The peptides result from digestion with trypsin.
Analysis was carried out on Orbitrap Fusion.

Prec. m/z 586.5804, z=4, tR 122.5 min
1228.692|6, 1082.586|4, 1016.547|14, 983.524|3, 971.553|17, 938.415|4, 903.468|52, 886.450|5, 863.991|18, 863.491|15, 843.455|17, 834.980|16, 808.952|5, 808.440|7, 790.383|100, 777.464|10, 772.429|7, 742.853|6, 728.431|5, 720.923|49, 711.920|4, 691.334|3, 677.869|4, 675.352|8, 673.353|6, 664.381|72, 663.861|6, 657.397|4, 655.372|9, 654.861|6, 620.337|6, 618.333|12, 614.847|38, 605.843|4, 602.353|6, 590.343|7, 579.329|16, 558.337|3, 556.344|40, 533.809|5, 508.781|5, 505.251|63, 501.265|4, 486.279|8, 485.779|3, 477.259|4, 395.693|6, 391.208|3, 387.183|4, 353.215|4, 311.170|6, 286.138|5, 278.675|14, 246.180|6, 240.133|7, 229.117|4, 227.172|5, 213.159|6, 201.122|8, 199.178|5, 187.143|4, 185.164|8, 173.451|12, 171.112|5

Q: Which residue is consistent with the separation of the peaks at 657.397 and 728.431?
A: The match is alanine (A): gap 71.034, residue mass 71.037.

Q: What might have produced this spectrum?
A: RYANIGDIIVASVKDATPGGVVK
Posterior probability: 99%

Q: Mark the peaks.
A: [(246.180, "y2"), (556.344, "y6"), (278.675, "y6++"), (657.397, "y7"), (728.431, "y8"), (843.455, "y9"), (971.553, "y10"), (486.279, "y10++"), (579.329, "y12++"), (1228.692, "y13"), (614.847, "y13++"), (664.381, "y14++"), (720.923, "y15++"), (777.464, "y16++"), (834.980, "y17++"), (863.491, "y18++"), (391.208, "b3"), (505.251, "b4"), (618.333, "b5"), (675.352, "b6"), (790.383, "b7"), (395.693, "b7++"), (903.468, "b8"), (1016.547, "b9"), (508.781, "b9++"), (808.440, "b15++"), (605.843, "y13-H2O++"), (655.372, "y14-H2O++"), (711.920, "y15-H2O++"), (387.183, "b7-NH3++"), (677.869, "b13-H2O++"), (477.259, "a4"), (590.343, "a5"), (171.112, "IG internal"), (185.164, "IV-CO internal"), (201.122, "DI-CO internal"), (213.159, "IV internal"), (229.117, "DI internal"), (286.138, "IGD internal"), (311.170, "PGGV internal"), (863.991, "y18++ iso1")]

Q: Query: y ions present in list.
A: y2, y6, y7, y8, y9, y10, y12, y13, y14, y15, y16, y17 and y18.

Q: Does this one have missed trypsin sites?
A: 2, C-terminal to R1 and K14.